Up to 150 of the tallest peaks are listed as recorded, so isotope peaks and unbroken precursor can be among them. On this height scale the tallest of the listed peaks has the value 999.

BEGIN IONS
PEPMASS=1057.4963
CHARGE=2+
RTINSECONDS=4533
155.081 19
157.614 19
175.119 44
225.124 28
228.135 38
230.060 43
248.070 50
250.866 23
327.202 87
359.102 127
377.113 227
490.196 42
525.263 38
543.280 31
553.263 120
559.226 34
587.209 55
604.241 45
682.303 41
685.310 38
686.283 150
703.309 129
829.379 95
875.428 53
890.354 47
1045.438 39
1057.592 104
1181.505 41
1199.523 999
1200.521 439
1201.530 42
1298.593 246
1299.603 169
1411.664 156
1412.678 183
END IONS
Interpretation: C[+57.0215]SELNVIVPGSEFEGGEYK - almost certain
Elemental formula: C92H140N22O33S; Precursor error: +5.0 ppm; Share of listed intensity explained: 88%; Backbone bonds with an ion: 10 of 18; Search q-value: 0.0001; Source protein: C-CAP/cofactor C-like domain-containing protein (PANT1444_LOCUS18842, A0A7S0I044); Protein positions: 203-221; Organism: Phaeocystis antarctica; Precursor neutral mass: 2112.978 Da; Order taken from the database: C1-S2, P9-E12, G15-K19
Peak labels: 155.08 [internal PG]; 228.14 [internal LN]; 230.06 [b2-H2O]; 248.07 [b2]; 327.20 [internal LNV]; 359.10 [b3-H2O]; 377.11 [b3]; 490.20 [b4]; 553.26 [y5]; 587.21 [b5-NH3]; 604.24 [b5]; 682.30 [y6]; 686.28 [b6-NH3]; 703.31 [b6]; 829.38 [y7]; 1181.51 [y11-H2O]; 1199.52 [y11]; 1200.52 [y11 13C]; 1201.53 [y11 13C2]; 1298.59 [y12]; 1299.60 [y12 13C]; 1411.66 [y13]; 1412.68 [y13 13C]

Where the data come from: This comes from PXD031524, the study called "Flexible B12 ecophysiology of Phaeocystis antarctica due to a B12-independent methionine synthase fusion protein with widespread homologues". Taxonomy: Phaeocystis antarctica. Protein cleavage by trypsin. Mass spectrometer: Q Exactive.